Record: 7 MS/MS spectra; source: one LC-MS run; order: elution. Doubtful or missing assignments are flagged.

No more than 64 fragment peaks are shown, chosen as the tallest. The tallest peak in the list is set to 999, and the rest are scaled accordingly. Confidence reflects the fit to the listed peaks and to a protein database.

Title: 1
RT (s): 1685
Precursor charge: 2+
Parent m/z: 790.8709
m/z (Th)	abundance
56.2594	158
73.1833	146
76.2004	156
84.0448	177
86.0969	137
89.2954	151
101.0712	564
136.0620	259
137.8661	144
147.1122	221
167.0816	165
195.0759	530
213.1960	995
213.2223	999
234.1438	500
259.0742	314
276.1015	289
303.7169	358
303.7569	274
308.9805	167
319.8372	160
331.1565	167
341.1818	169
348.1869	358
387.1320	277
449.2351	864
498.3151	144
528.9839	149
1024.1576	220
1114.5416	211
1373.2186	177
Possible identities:
* QM[Oxidation]QQNSTNAITNSK, 90%
Matched peaks:
- immonium Q-17, 84.0448
- immonium L/I, 86.0969
- a1, 101.0712
- y1, 147.1122
- y2, 234.1438
- b2-17, 259.0742
- b2, 276.1015
- y3-17, 331.1565
- y3, 348.1869
- b3-17, 387.1320
- y4, 449.2351

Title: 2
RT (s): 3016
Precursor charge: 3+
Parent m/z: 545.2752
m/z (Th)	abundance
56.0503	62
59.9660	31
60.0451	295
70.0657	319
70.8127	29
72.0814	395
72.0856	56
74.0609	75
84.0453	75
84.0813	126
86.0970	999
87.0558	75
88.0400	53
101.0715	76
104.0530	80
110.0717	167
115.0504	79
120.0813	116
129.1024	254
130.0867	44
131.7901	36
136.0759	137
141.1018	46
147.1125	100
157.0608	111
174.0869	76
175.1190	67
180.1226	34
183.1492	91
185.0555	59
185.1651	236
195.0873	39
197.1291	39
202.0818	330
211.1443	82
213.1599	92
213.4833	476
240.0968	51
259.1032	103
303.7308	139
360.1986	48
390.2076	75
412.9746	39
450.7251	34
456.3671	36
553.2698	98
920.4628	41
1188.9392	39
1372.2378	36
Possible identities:
* SNMNLTHGLIYSQR, 90%
Matched peaks:
- a1, 60.0451
- immonium T, 74.0609
- immonium Q-17, 84.0453
- immonium L/I, 86.0970
- immonium N, 87.0558
- immonium Q, 101.0715
- immonium M, 104.0530
- immonium H, 110.0717
- immonium Y, 136.0759
- a2, 174.0869
- y1, 175.1190
- b2-17, 185.0555
- b2, 202.0818
- y3, 390.2076
- y4, 553.2698

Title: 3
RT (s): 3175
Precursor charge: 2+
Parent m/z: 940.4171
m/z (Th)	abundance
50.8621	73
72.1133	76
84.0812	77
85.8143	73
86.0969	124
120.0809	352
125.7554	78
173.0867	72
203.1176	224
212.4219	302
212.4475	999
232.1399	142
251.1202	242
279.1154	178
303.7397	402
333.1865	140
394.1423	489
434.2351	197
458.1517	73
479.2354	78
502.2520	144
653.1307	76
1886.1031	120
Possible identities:
* FMDINTNM[Oxidation]YSNVTTGR, 90%
Matched peaks:
- immonium L/I, 86.0969
- immonium F, 120.0809
- y2, 232.1399
- a2, 251.1202
- b2, 279.1154
- y3, 333.1865
- b3, 394.1423
- y4, 434.2351

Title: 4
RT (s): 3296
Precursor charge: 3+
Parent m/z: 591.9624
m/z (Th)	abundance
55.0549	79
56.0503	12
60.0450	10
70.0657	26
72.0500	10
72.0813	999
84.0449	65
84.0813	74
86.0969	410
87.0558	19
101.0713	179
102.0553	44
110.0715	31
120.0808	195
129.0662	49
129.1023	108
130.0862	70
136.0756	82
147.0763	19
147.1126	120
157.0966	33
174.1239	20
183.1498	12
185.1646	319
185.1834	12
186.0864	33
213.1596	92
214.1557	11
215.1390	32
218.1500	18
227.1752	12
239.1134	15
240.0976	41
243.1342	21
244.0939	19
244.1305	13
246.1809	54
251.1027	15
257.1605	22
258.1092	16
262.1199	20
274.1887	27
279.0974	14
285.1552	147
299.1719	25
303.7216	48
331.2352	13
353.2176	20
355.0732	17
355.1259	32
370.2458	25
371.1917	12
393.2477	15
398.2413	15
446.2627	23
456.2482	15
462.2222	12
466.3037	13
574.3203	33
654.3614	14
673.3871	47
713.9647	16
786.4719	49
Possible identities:
* VLEQDYDKEFNFVK, 90%
Matched peaks:
- immonium V, 72.0813
- immonium E-18, 84.0449
- immonium K-17, 84.0813
- immonium L/I, 86.0969
- immonium N, 87.0558
- immonium Q, 101.0713
- immonium E, 102.0553
- immonium F, 120.0808
- y1-18, 129.1023
- y1-17, 130.0862
- immonium Y, 136.0756
- y1, 147.1126
- a2, 185.1646
- b2, 213.1596
- internal-LE-28, 215.1390
- internal-EQ-18, 240.0976
- internal-LE, 243.1342
- internal-QD, 244.0939
- internal-DK, 244.1305
- y2, 246.1809
- internal-DY-28, 251.1027
- internal-EQ, 258.1092
- internal-FN, 262.1199
- internal-DY, 279.0974
- internal-LEQ, 371.1917
- y3, 393.2477
- y7^2, 456.2482
- y5, 654.3614
Probably mixed in: VGQILVQDLAK, 2+, precursor 592.36. Ions: b2 157.0966, y2 218.1500, b3 285.1552, y3 331.2352, b4 398.2413, y4 446.2627, y5 574.3203, y6 673.3871, y7 786.4719

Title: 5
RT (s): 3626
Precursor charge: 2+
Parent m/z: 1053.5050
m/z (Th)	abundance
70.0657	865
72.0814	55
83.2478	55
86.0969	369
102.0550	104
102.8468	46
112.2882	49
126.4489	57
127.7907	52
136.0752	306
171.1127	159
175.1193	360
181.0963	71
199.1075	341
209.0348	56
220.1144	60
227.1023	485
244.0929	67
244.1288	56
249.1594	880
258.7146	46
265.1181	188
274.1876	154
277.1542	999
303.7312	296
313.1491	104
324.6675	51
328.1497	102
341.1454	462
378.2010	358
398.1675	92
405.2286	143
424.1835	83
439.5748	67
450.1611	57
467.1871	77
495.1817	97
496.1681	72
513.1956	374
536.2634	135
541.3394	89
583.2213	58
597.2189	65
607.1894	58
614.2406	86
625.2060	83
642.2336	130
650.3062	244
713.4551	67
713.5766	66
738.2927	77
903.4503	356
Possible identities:
* IYTPENGDELAPGVNMMVR, 90%
Matched peaks:
- immonium P, 70.0657
- immonium V, 72.0814
- immonium L/I, 86.0969
- immonium E, 102.0550
- immonium Y, 136.0752
- internal-TP-28, 171.1127
- y1, 175.1193
- internal-TP-18, 181.0963
- internal-TP, 199.1075
- internal-PE, 227.1023
- internal-EN, 244.0929
- a2, 249.1594
- internal-YT, 265.1181
- y2, 274.1876
- b2, 277.1542
- internal-TPE, 328.1497
- internal-PEN, 341.1454
- b3, 378.2010
- internal-PENG, 398.1675
- y3, 405.2286
- internal-PENGD, 513.1956
- y4, 536.2634
- internal-PENGDE, 642.2336
- y5, 650.3062
- y8, 903.4503

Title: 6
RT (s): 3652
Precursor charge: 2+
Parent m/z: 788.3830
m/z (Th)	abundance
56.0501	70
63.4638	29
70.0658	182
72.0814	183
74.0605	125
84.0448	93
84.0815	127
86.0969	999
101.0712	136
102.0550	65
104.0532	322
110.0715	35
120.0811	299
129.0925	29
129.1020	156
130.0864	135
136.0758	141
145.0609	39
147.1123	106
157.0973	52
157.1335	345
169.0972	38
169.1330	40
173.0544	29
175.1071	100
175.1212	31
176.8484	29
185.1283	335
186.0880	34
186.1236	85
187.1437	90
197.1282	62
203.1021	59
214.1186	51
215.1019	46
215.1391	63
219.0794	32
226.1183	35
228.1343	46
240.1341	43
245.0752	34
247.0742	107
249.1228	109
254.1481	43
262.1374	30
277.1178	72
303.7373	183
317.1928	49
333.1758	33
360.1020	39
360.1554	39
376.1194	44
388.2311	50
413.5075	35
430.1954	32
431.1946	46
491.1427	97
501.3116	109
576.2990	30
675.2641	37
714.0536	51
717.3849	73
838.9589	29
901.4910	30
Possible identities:
* ALMDEDIATDLAAAR, 90%
Matched peaks:
- immonium T, 74.0605
- immonium E-18, 84.0448
- immonium L/I, 86.0969
- immonium E, 102.0550
- immonium M, 104.0532
- a2, 157.1335
- y1, 175.1212
- b2, 185.1283
- internal-AAA, 214.1186
- y3, 317.1928
- internal-DED, 360.1020
- internal-LMD, 360.1554
- internal-MDE, 376.1194
- y4, 388.2311
- b4, 431.1946
- internal-MDED, 491.1427
- y5, 501.3116
- b6, 675.2641
- y7, 717.3849

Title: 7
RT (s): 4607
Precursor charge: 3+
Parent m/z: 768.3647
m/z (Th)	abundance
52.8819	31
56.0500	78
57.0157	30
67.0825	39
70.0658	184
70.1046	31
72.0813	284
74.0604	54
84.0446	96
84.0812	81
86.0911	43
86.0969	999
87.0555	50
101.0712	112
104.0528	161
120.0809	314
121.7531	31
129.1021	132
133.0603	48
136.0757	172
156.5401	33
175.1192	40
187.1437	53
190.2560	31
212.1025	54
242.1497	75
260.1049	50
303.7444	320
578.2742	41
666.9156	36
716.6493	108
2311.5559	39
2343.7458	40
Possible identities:
* IQETVANYFMQTIADMQGSR, 60%
* none of these, 40%
Matched peaks:
- immonium V, 72.0813
- immonium T, 74.0604
- immonium E-18, 84.0446
- immonium L/I, 86.0969
- immonium N, 87.0555
- immonium Q, 101.0712
- immonium M, 104.0528
- immonium F, 120.0809
- immonium Y, 136.0757
- y1, 175.1192
- b2, 242.1497
- internal-MQ, 260.1049
- y5, 578.2742

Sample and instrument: Sample from Fructobacillus tropaeoli. Cell-free extract separated by SEC (Superdex 200) with ICP-MS detection of Se; main peak collected, reduced (DTT), alkylated (iodoacetamide), trypsin digested on filter; nanoLC C18 90 min gradient, Q Exactive HF MS/MS. Recorded for this sample: strain: CRL 2034; material: cell-free extract; medium: MRSf; time: 24 h growth; extract: size-exclusion chromatography selenium peak fraction, trypsin digest. Peptides were produced with trypsin as the protease. Run on Q Exactive HF, fragmented with HCD.